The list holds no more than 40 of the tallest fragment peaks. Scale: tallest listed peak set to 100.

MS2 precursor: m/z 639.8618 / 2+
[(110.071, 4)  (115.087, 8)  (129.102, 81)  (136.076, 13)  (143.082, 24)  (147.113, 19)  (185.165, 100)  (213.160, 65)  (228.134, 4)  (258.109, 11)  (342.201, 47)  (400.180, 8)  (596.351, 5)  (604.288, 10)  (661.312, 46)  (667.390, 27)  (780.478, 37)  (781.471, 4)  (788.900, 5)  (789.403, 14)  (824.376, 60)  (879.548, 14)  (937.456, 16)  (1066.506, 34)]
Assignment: AAEQVIAHLAQK (prob. 99%)
PTMs: none
Formula: C56H95N17O17
Monoisotopic mass: 1277.7092 Da
Mass error: -0.1 ppm
Explained intensity: 35%
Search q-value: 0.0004
From protein: Serine aminopeptidase S33 domain-containing protein (PP_3367, Q88HJ0)
Protein's organism: Pseudomonas putida
Neutral mass: 1277.709 Da
Stretches of unproven order: E3-Q4, H8-Q11
Annotated peaks:
129.102	y1-H2O
780.478	y7
667.390	y6
143.082	b2
147.113	y1
879.548	y8
400.180	b4
115.087	a2
596.351	y5
110.071	imm(H)
Probable co-eluting peptide: IVEIYGPESSGK/2 at m/z 639.83, with b2 213.160, b3 342.201, y7 661.312, y8 824.376, y10 1066.506

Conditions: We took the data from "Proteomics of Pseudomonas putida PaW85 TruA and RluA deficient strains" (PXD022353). Origin (species): Pseudomonas putida KT2440. Conditions of this sample: strain: PaW85 (KT2440 isogenic); material: whole cells; genotype: wild type; medium: M9 glucose + casamino acids; time: mid-log phase. The proteins had been digested by trypsin. Run on LTQ Orbitrap XL.